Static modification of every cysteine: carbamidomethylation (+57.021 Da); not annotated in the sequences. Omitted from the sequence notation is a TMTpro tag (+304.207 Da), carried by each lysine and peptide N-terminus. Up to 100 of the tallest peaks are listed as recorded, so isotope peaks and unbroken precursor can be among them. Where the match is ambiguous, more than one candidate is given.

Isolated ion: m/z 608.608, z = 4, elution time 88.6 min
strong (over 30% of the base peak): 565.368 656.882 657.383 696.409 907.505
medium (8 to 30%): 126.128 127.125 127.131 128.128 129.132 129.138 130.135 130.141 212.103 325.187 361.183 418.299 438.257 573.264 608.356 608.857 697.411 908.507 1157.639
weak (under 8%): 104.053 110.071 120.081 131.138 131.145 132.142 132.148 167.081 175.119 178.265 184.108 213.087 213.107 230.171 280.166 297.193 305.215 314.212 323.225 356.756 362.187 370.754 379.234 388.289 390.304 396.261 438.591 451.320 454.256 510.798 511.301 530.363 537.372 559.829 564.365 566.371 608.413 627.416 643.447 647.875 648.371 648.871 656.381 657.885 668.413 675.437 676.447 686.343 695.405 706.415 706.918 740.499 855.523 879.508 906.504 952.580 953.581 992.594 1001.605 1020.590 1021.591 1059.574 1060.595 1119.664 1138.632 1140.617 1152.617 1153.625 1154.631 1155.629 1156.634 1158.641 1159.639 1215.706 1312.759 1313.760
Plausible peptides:
* LFMPNLVPPKIPDGER (confidence 0.99)
Elemental formula: C100[13C]14H185N23[15N]4O28S
Theoretical neutral mass: 2430.3954 Da
Explained intensity: 82%
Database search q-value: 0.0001
Source protein: Troponin T, cardiac muscle (Tnnt2, P50752)
Residues: 82-97
Protein's organism: Mus musculus
Precursor neutral mass: 2430.403 Da
Matched peaks: imm(M) at 104.053, imm(F) at 120.081, reporter at 126.128, reporter at 127.125, reporter at 127.131, reporter at 128.128, reporter at 129.132, reporter at 129.138, reporter at 130.135, reporter at 130.141, reporter at 131.138, reporter at 131.145, reporter at 132.142, reporter at 132.148, y1 at 175.119, int PN-CO at 184.108, int PN at 212.103, int PD at 213.087, int PN M+1 at 213.107, intact tag at 305.215, int PNL at 325.187, y3 at 361.183, y3 M+1 at 362.187, a1 at 390.304, b1 at 418.299, y9+++ at 438.257, y9+++ M+1 at 438.591, int PK at 530.363, a2 at 537.372, y7++ at 559.829, b2 at 565.368, b2 M+1 at 566.371, y5 at 573.264, int PPK at 627.416, int PKI at 643.447, y9-H2O++ at 647.875, y9-H2O++ M+1 at 648.371, y9-H2O++ M+2 at 648.871, y9++ at 656.882, y9++ M+1 at 657.383, y9++ M+2 at 657.885, a3 at 668.413, y6 at 686.343, b3 at 696.409, b3 M+1 at 697.411, y10++ at 706.415, y10++ M+1 at 706.918, int PPKI at 740.499, int PKIPD at 855.523, a5 at 879.508, b5 at 907.505, b5 M+1 at 908.507, int PPKIPD at 952.580, int PPKIPD M+1 at 953.581, a6 at 992.594, b6 at 1020.590, b6 M+1 at 1021.591, b7 at 1119.664, y8 at 1215.706, y9 at 1312.759, y9 M+1 at 1313.760

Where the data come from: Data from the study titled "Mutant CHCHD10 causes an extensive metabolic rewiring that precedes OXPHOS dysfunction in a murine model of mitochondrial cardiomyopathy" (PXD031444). The sample was taken from Mus musculus. Recorded for this sample: material: heart. Enzymatic digestion was performed using trypsin. Fragmentation: HCD; instrument: Orbitrap Fusion Lumos.